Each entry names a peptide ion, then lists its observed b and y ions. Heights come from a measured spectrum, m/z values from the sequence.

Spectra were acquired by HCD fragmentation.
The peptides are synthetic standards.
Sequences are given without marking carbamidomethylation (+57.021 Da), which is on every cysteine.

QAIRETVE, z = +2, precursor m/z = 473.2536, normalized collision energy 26
  148.060,1.00 = y1
  746.404,0.74 = y6
  817.441,0.67 = y7
  798.447,0.47 = b7
  699.378,0.37 = b6
  247.129,0.29 = y2
  633.320,0.20 = y5
  350.193,0.17 = b6++
  200.103,0.14 = b2
  399.727,0.12 = b7++
  313.187,0.07 = b3

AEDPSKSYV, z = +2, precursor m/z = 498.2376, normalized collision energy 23
  795.388,1.00 = y7
  680.361,0.97 = y6
  201.087,0.75 = b2
  316.114,0.52 = b3
  878.389,0.37 = b8
  118.086,0.31 = y1
  398.198,0.20 = y7++
  340.684,0.12 = y6++
  715.326,0.10 = b7
  583.309,0.08 = y5
  281.150,0.04 = y2
  628.294,0.03 = b6
  462.719,0.02 = y8++
  496.277,0.02 = y4
  924.431,0.02 = y8
  368.182,0.01 = y3
  500.199,0.01 = b5

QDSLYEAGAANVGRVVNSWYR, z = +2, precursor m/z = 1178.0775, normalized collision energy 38
  1056.535,1.00 = y19++
  175.119,0.45 = y1
  810.424,0.41 = y15++
  331.125,0.27 = b3
  244.093,0.26 = b2
  923.473,0.15 = y7
  1531.750,0.14 = b15
  824.405,0.12 = y6
  444.209,0.11 = b4
  338.182,0.10 = y2
  774.905,0.09 = y14++
  524.262,0.08 = y3
  611.294,0.08 = y4
  725.337,0.08 = y5
  1013.019,0.07 = y18++
  618.336,0.05 = y10++
  746.394,0.05 = y13++
  874.945,0.05 = y16++
  710.876,0.04 = y12++
  956.477,0.04 = y17++
  607.272,0.02 = b5
  675.357,0.02 = y11++
  807.352,0.02 = b7
  1114.048,0.02 = y20++

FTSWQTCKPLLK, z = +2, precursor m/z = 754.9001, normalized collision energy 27
  630.842,1.00 = y10++
  859.507,0.78 = y7
  470.334,0.63 = y4
  987.566,0.56 = y8
  681.366,0.39 = y11++
  587.326,0.36 = y9++
  147.113,0.31 = y1
  1260.677,0.30 = y10
  758.459,0.28 = y6
  249.123,0.23 = b2
  260.197,0.21 = y2
  1173.645,0.18 = y9
  598.429,0.13 = y5
  1362.688,0.13 = b11
  650.293,0.12 = b5
  336.155,0.09 = b3
  1249.603,0.09 = b10
  1039.467,0.08 = b8
  522.235,0.07 = b4
  751.341,0.05 = b6
  911.372,0.04 = b7
  373.281,0.03 = y3
  1136.519,0.02 = b9
  1361.725,0.02 = y11
  625.305,0.01 = b10++

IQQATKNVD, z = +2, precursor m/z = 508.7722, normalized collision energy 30
  242.150,1.00 = b2
  775.394,0.68 = y7
  647.336,0.33 = y6
  134.045,0.24 = y1
  475.251,0.22 = y4
  370.208,0.20 = b3
  784.431,0.20 = b7
  576.299,0.18 = y5
  233.113,0.11 = y2
  392.719,0.09 = b7++

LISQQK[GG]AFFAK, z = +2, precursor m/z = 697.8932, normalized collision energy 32
  1168.611,1.00 = y9
  583.324,0.39 = y5
  953.520,0.38 = y7
  227.175,0.33 = b2
  825.462,0.33 = y6
  584.809,0.30 = y9++
  218.150,0.29 = y2
  147.113,0.28 = y1
  512.287,0.28 = y4
  365.218,0.25 = y3
  641.351,0.17 = y10++
  1081.579,0.10 = y8
  1281.695,0.08 = y10
  314.207,0.05 = b3
  477.264,0.04 = y7++
  541.293,0.03 = y8++
  570.325,0.03 = b5
  812.462,0.02 = b6
  1030.568,0.02 = b8
  1177.636,0.02 = b9
  413.235,0.01 = y6++

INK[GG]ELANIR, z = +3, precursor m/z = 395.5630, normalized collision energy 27
  473.283,1.00 = y4
  402.246,0.63 = y3
  586.367,0.45 = y5
  715.410,0.37 = y6
  599.315,0.18 = b4
  479.277,0.17 = y7++
  175.119,0.15 = y1
  228.134,0.14 = b2
  536.299,0.14 = y8++
  288.203,0.13 = y2
  470.272,0.10 = b3
  300.161,0.07 = b4++
  712.399,0.05 = b5
  235.640,0.03 = b3++
  237.145,0.02 = y4++
  293.687,0.02 = y5++

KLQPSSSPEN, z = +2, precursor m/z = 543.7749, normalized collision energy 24
  717.305,1.00 = y7
  370.245,0.90 = b3
  954.489,0.90 = b9
  728.394,0.75 = b7
  359.156,0.67 = y3
  133.061,0.61 = y1
  641.362,0.21 = b6
  446.188,0.15 = y4
  477.748,0.08 = b9++
  554.330,0.07 = b5
  845.364,0.07 = y8
  242.186,0.06 = b2
  262.103,0.05 = y2
  825.446,0.04 = b8
  413.227,0.03 = b8++
  533.220,0.03 = y5

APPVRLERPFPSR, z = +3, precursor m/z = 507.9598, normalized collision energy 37
  603.325,1.00 = y5
  175.119,0.78 = y1
  677.391,0.59 = y11++
  169.097,0.52 = b2
  460.277,0.37 = b8++
  359.204,0.30 = y3
  380.217,0.26 = y6++
  501.280,0.15 = y8++
  674.380,0.15 = b12++
  302.166,0.07 = y5++
  506.272,0.07 = y4
  579.331,0.07 = y9++
  582.338,0.07 = b10++
  725.917,0.07 = y12++
  763.446,0.07 = b7
  521.319,0.04 = b5